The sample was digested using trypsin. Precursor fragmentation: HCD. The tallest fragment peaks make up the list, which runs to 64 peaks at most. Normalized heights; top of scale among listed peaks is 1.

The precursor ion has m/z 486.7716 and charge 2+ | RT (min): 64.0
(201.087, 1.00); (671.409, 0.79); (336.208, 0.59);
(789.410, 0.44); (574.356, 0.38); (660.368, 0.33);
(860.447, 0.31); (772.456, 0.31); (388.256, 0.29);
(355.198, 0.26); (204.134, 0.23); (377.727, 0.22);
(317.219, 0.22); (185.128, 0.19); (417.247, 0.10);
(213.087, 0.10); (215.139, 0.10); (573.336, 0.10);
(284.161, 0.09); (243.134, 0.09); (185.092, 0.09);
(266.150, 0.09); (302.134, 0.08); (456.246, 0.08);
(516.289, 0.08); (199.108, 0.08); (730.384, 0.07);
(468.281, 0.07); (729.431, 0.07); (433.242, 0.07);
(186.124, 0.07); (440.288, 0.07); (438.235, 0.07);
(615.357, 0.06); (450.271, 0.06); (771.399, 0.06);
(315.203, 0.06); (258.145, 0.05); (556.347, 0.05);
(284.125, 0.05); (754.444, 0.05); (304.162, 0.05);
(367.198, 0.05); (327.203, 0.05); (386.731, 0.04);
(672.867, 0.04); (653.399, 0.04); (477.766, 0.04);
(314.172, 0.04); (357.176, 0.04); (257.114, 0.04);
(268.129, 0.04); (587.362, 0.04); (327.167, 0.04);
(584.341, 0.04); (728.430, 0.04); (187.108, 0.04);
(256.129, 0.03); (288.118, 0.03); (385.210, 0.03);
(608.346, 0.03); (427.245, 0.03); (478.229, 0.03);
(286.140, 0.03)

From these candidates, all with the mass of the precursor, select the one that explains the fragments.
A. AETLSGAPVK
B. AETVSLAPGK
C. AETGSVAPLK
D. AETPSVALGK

Candidate D: AETPSVALGK.

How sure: 99%
Ion assignments: 204.134: y2; 317.219: y3; 388.256: y4; 574.356: y6; 671.409: y7; 336.208: y7^2; 772.456: y8; 386.731: y8^2; 201.087: b2; 302.134: b3; 186.124: y2-H2O; 187.108: y2-NH3; 556.347: y6-H2O; 653.399: y7-H2O; 327.203: y7-H2O^2; 754.444: y8-H2O; 377.727: y8-H2O^2; 284.125: b3-H2O; 477.766: precursor-H2O^2; 185.092: int(PS); 185.128: int(AL); 199.108: int(TP); 258.145: int(SVA); 266.150: int(PSV-H2O); 268.129: int(TPS-H2O); 284.161: int(PSV); 286.140: int(TPS); 355.198: int(PSVA); 385.210: int(TPSV); 468.281: int(PSVAL)